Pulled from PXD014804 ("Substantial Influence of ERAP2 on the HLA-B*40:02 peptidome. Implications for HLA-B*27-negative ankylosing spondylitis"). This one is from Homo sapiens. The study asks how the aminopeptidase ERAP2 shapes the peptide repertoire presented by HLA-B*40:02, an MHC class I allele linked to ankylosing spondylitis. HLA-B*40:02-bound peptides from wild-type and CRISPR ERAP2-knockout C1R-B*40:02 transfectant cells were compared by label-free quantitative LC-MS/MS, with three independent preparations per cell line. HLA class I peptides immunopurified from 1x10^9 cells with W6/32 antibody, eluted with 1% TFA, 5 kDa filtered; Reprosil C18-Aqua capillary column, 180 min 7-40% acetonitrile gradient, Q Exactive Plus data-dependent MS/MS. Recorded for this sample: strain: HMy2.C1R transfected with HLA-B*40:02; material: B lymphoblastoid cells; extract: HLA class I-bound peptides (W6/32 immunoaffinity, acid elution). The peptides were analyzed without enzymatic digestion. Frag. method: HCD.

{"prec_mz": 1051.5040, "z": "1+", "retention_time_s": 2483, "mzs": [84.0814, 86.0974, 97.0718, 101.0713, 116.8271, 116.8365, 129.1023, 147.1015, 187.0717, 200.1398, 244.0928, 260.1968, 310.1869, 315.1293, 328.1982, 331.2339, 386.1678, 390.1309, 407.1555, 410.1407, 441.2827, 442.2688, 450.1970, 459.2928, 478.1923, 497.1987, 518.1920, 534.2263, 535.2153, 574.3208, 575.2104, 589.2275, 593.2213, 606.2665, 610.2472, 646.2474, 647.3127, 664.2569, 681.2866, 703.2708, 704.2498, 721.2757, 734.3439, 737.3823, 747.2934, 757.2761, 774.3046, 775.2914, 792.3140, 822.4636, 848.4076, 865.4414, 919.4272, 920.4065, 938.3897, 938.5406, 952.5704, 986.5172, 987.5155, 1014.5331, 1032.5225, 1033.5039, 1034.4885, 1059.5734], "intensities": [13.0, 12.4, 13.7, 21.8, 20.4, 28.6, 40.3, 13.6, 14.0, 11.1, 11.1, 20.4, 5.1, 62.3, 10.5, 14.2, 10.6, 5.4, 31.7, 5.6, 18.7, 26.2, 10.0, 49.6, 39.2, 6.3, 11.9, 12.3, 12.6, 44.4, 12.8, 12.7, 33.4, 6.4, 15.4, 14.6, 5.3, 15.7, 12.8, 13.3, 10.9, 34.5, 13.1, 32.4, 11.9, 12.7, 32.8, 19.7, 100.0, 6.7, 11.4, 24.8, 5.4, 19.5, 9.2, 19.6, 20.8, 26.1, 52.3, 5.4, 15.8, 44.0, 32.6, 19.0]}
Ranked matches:
* GEQYDQAKL [0.99]
Modifications: none; Formula: C45H70N12O17; Theoretical neutral mass: 1050.4982 Da; From protein: CCR4-NOT transcription complex subunit 1 (CNOT1, A5YKK6); Position in protein: 549-557; Organism: Homo sapiens; Neutral mass: 1050.497 Da; Residues whose order the peaks leave open: G1-E2
What each peak is: 84.0814 = immonium K-NH3; 86.0974 = immonium L/I; 101.0713 = immonium Q; 187.0717 = b2; 200.1398 = AK internal; 244.0928 = DQ internal; 260.1968 = y2; 315.1293 = b3; 328.1982 = QAK internal; 331.2339 = y3; 407.1555 = QYD internal; 441.2827 = y4-H2O; 442.2688 = y4-NH3; 450.1970 = a4; 459.2928 = y4; 478.1923 = b4; 535.2153 = QYDQ internal; 574.3208 = y5; 575.2104 = b5-H2O; 593.2213 = b5; 703.2708 = b6-H2O; 704.2498 = b6-NH3; 721.2757 = b6; 737.3823 = y6; 774.3046 = b7-H2O; 775.2914 = b7-NH3; 792.3140 = b7; 848.4076 = y7-NH3; 865.4414 = y7; 920.4065 = b8; 1033.5039 = precursor-H2O; 1034.4885 = precursor-NH3